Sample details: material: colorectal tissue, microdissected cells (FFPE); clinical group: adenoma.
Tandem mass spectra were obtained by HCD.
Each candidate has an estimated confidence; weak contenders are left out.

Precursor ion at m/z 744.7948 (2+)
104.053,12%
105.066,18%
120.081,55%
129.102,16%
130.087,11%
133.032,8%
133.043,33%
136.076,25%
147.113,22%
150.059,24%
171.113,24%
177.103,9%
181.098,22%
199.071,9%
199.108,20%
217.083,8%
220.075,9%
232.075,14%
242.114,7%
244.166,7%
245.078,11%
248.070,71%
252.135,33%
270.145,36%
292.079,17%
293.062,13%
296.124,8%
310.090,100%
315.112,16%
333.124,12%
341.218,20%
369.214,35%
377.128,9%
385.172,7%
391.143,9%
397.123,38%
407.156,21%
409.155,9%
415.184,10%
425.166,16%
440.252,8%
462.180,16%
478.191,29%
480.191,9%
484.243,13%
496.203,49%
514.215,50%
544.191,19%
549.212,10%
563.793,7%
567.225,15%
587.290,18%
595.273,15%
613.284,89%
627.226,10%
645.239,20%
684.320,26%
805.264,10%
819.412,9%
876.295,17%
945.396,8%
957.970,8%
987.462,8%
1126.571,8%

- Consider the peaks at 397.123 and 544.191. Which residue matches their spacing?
  A gap of 147.068 fits phenylalanine (F), residue mass 147.068.

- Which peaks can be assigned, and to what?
  immonium M = 104.053, immonium F = 120.081, immonium C(cam) = 133.043, y1 = 150.059, AV internal = 171.113, PT-H2O internal = 181.098, PT internal = 199.108, a2 = 217.083, SC[Carbamidomethyl]-CO internal = 220.075, AC[Carbamidomethyl] internal = 232.075, b2 = 245.078, SC[Carbamidomethyl] internal = 248.070, PTA-H2O internal = 252.135, PTA internal = 270.145, y2-H2O = 292.079, y2 = 310.090, AC[Carbamidomethyl]T-H2O internal = 315.112, AC[Carbamidomethyl]T internal = 333.124, PTAV internal = 369.214, DPTA internal = 385.172, C[Carbamidomethyl]TF-H2O internal = 391.143, y3 = 397.123, C[Carbamidomethyl]TF internal = 409.155, b4-H2O = 425.166, PTAVA internal = 440.252, AC[Carbamidomethyl]TF internal = 480.191, b5-H2O = 496.203, b5 = 514.215, y4 = 544.191, b6-H2O = 595.273, b6 = 613.284, y5-H2O = 627.226, y5 = 645.239, b7 = 684.320, y6 = 805.264, b9 = 945.396

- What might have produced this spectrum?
  EDPTAVAC[Carbamidomethyl]TFSC[Carbamidomethyl]M - 0.99

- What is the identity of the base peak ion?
  m/z 310.090 is y2: the last 2 residues (CM), charge 1+.

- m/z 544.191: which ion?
  The m/z 544.191 peak is y4, meaning the last 4 residues (FSCM), charge 1+.

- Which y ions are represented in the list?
  y1, y2, y3, y4, y5 and y6.

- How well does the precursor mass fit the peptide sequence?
  The calculated m/z is 744.7938, so the error is +1.3 ppm.